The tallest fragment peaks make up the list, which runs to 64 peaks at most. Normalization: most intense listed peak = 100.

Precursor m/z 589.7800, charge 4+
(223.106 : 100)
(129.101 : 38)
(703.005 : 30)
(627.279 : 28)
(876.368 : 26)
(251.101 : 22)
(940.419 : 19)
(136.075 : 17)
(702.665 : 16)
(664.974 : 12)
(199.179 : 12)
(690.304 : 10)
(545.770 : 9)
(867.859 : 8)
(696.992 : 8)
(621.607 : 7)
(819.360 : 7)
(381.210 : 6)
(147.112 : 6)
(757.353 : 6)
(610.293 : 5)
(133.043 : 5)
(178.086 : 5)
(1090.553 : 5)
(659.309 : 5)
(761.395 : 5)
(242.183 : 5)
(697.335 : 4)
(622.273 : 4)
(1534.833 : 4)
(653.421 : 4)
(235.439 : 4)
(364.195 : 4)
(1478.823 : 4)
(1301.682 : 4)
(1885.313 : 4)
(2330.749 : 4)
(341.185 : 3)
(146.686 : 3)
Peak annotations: y1 +K 147.112 | y6++ 381.210 | y9++ +AEE 545.770 | y10++ +E 610.293 | y11++ +C(+57.02) 690.304 | y14++ +NEE 876.368 | y15++ +K 940.419 | y15+++ 627.279 | y16+++ +L 664.974 | y17+++ +L 702.665 | b2 +SY 251.101 | y1-H2O 129.101 | y14-NH3++ 867.859 | a2 223.106 | int. LK 242.183 | immonium C(cam) 133.043 | immonium Y 136.075 | y17+++ isotope 703.005
Interpretation: SYLLKNEEC(+57.02)EAEEERLSEK (confident, 99%)
PTMs: carbamidomethylation on C9 | Molecular formula: C98H158N26O39S | Calculated monoisotopic mass: 2355.0900 Da | Mass error: +0.4 ppm | Intensity explained: 77% | Bonds covered: 9 of 18 | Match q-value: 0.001 | Neutral mass: 2355.091 Da

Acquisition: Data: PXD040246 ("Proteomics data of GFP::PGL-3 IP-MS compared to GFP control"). Material from Caenorhabditis elegans was analysed. Conditions of this sample: material: embryos; treatment: heat stress (26 °C); extract: GFP-Trap immunoprecipitation. The digestion used trypsin. Setup: Orbitrap Exploris 480, HCD.